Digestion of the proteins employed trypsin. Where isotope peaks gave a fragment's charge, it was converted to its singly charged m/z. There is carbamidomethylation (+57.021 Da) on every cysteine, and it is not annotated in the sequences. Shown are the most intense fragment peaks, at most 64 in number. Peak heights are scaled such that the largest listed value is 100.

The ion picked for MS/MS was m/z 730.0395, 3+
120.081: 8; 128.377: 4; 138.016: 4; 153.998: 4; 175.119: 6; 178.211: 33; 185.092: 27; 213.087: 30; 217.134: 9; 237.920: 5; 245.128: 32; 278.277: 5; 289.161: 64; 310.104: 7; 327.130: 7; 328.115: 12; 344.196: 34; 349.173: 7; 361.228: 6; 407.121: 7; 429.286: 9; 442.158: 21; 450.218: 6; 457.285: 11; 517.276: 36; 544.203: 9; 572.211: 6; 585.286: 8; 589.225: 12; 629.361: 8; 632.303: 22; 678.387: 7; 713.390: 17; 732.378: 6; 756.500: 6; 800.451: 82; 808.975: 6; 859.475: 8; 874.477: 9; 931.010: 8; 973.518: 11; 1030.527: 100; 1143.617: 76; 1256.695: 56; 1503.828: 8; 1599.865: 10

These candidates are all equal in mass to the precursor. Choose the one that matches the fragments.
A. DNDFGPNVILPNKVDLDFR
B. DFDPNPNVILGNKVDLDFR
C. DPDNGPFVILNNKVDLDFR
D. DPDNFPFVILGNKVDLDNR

Option D, DPDNFPFVILGNKVDLDNR. Matching b and y ions: 1 for A, 4 for B, 5 for C and 17 for D.

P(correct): 99%
Fragment ions: y9 at 1030.527, y14^2+ at 800.451, y10 at 1143.617, y2 at 289.161, y11 at 1256.695, y4 at 517.276, int(PFV) at 344.196, int(FP) at 245.128, b2 at 213.087, a2 at 185.092, y5 at 632.303, b4 at 442.158, b3 at 328.115, b5 at 589.225, int(PFVI) at 457.285, y8 at 973.518, y14 at 1599.865, int(FP-CO) at 217.134, y16^2+ at 931.010, imm. F at 120.081, y7 at 859.475, y12^2+ at 678.387, b3-H2O at 310.104, int(PDN) at 327.130, y1 at 175.119